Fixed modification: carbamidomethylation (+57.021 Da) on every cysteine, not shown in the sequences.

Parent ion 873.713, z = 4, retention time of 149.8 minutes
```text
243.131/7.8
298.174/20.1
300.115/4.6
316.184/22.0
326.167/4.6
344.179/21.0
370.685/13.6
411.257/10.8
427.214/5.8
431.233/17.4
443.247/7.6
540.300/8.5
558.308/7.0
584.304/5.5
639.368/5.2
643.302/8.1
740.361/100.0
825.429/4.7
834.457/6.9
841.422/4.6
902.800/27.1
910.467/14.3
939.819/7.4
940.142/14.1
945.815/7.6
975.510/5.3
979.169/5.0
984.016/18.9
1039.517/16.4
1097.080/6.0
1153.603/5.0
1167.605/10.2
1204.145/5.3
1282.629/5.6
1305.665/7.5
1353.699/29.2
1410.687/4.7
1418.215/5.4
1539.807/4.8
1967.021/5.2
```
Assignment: VISLPGSPGPPGAPGQPGVKGDPGPLGPPGIPGPCGPR with an M+1 precursor, probability 55%
Neutral mass: 3490.823 Da (M+1 peak)
Fragment ions:
y7++: 370.685
y6: 643.302
y7: 740.361
y9: 910.467
y32+++: 975.510
y34++: 1539.807

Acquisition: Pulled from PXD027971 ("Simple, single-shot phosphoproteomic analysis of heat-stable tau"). The study's record names Macaca mulatta and Rattus norvegicus. Recorded for this sample: material: dorsolateral prefrontal cortex; time: 28.6 years of age; age group: aged; extract: heat-stable fraction, TiO2 phosphopeptide enrichment. Digestion: trypsin. MS used: Q Exactive.